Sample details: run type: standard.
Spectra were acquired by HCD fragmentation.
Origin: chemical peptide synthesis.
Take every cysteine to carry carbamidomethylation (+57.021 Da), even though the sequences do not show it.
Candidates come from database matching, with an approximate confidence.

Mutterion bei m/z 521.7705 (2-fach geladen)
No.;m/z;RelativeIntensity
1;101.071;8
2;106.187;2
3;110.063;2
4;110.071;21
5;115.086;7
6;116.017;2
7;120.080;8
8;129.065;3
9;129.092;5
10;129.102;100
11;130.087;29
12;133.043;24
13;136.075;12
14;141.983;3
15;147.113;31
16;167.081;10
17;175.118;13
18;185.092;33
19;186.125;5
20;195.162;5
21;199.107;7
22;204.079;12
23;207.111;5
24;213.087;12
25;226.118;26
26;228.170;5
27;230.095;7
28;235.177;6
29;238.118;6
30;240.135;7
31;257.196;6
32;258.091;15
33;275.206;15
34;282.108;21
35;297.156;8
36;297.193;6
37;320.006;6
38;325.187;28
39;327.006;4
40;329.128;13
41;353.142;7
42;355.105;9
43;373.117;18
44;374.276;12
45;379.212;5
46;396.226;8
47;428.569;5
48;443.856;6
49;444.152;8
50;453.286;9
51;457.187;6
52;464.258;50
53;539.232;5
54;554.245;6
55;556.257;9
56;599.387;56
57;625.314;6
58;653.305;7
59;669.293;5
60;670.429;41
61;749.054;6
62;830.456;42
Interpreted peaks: 147.113 [y1 +K]; 275.206 [y2 +K]; 374.276 [y3 +V]; 599.387 [y5 +PQ]; 670.429 [y6 +A]; 830.456 [y7 +C]; 464.258 [y8^2+ +P]; 213.087 [b2 +DP]; 373.117 [b3 +C]; 444.152 [b4 +A]; 129.102 [y1-H2O]; 130.087 [y1-NH3]; 257.196 [y2-H2O]; 355.105 [b3-H2O]; 185.092 [a2]; 226.118 [int. PQ]; 228.170 [int. VK]; 230.095 [int. PC-CO]; 258.091 [int. PC]; 297.156 [int. APQ]; 325.187 [int. PQV]; 329.128 [int. PCA]; 396.226 [int. APQV]; 457.187 [int. CAPQ]; 653.305 [int. PCAPQV]; 101.071 [Q immonium]; 133.043 [C(cam) immonium]
ID: DPCAPQVKK
How sure: 99%
PTMs: only the fixed ones; Theoretical neutral mass: 1041.5277 Da; Precursor mass error: -1.2 ppm; Share of listed intensity explained: 71%; Cleavages seen: 7 of 8; Neutral mass: 1041.526 Da; Residues the ladder does not order: P5-Q6